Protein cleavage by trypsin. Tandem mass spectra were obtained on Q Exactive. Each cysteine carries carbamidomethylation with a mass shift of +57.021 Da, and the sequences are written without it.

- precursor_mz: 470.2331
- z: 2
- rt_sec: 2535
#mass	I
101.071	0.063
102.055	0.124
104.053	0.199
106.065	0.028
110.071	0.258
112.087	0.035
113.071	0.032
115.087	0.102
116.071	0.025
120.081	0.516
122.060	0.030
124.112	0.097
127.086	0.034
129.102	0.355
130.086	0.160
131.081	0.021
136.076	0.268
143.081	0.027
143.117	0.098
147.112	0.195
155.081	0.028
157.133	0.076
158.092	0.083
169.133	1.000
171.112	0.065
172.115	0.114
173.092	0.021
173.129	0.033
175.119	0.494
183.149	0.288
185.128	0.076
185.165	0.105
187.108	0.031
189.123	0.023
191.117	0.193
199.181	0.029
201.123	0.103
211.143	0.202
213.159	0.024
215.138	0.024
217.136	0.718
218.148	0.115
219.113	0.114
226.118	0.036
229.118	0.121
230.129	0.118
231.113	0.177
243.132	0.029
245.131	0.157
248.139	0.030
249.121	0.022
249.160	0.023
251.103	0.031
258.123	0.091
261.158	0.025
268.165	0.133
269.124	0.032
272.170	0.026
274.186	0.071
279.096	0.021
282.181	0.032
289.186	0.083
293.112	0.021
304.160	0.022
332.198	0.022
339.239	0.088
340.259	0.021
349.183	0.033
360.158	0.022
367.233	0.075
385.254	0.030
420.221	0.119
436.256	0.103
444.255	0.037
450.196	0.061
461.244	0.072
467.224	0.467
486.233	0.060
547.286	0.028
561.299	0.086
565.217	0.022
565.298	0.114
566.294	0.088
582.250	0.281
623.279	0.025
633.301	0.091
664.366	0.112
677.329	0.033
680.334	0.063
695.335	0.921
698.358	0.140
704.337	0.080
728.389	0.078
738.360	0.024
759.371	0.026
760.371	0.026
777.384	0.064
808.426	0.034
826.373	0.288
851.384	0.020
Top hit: LMLDYER, probability 0.99
Chemical formula: C41H66N10O13S
Precursor mass error: -1.6 ppm
Bonds covered: 6 of 6
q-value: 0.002
Precursor neutral mass: 938.452 Da
Order not shown by the fragments: none
Peak assignments: 175.119 = y1 | 304.160 = y2 | 467.224 = y3 | 582.250 = y4 | 695.335 = y5 | 826.373 = y6 | 245.131 = b2 | 158.092 = y1-NH3 | 450.196 = y3-NH3 | 677.329 = y5-H2O | 217.136 = a2 | 360.158 = internal MLD | 102.055 = imm(E) | 104.053 = imm(M) | 112.087 = imm(R-NH3) | 136.076 = imm(Y)